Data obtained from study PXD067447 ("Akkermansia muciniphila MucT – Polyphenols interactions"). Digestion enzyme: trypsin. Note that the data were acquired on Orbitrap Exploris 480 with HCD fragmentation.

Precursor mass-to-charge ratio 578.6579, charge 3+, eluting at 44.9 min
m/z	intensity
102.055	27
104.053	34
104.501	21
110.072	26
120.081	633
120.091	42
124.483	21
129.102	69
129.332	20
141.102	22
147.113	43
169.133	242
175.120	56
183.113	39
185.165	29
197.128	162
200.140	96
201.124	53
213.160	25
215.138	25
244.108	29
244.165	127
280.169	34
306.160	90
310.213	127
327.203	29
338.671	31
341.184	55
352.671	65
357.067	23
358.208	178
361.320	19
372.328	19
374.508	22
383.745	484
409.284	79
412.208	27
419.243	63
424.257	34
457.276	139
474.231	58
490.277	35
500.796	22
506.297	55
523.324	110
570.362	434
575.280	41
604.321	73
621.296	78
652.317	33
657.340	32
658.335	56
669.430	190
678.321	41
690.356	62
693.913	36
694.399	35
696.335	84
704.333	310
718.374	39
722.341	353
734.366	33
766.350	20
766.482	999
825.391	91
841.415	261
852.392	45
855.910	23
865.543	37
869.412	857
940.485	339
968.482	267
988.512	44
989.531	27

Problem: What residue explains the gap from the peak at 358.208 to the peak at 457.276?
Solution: Here the gap is 99.068, a match for valine (V) with its residue mass of 99.068.

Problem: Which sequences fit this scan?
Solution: RWMFTFVPVLVNPK (very high)

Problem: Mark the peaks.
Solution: M immonium at 104.053, F immonium at 120.081, y1-H2O at 129.102, y1 at 147.113, internal VP-CO at 169.133, internal VL-CO at 185.165, internal VP at 197.128, internal VL at 213.160, y2 at 244.165, internal PVL at 310.213, internal LVN at 327.203, y3-NH3 at 341.184, b5-H2O++ at 352.671, y3 at 358.208, y7++ at 383.745, internal VPVL at 409.284, internal LVNP at 424.257, y4 at 457.276, b3 at 474.231, internal PVLVN at 523.324, y5 at 570.362, b4 at 621.296, y6 at 669.430, b5-H2O at 704.333, b5 at 722.341, y7 at 766.482, a6 at 841.415, b6-NH3 at 852.392, y8 at 865.543, b6 at 869.412, a7 at 940.485, b7 at 968.482